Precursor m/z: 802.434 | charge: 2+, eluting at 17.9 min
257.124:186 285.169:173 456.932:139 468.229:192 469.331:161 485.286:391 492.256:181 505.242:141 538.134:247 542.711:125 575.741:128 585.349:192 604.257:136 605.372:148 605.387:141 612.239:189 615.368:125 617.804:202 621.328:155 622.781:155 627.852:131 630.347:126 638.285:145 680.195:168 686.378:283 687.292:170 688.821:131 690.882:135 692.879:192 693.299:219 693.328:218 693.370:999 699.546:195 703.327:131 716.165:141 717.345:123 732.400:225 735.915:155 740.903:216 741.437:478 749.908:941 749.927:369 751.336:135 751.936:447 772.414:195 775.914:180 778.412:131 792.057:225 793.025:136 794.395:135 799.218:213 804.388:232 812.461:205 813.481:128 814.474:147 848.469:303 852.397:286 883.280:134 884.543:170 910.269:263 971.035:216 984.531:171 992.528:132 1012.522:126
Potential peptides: {"RQSLQKAVQQSMLS": "high, 99%"}
PTMs: none
Bonds covered: 8 of 13
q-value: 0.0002
Protein match: Tax1-binding protein 3 (Tax1bp3, Q9DBG9)
Taxon: Mus musculus
Order taken from the database: R1-Q2, S3-L4, Q5-K6, Q9-S11
Fragment matches:
285.169  b2
485.286  b4
627.852  b11++
693.328  y6
693.370  b12++
740.903  b13-H2O++
741.437  b6
749.908  b13++
812.461  b7

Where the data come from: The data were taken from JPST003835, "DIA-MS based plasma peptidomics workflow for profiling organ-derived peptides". Organism(s): Mus musculus. Experimental condition: material: liver; extract: endogenous peptide extract. Digestion protocol: none (no protease). Instrument used: timsTOF HT.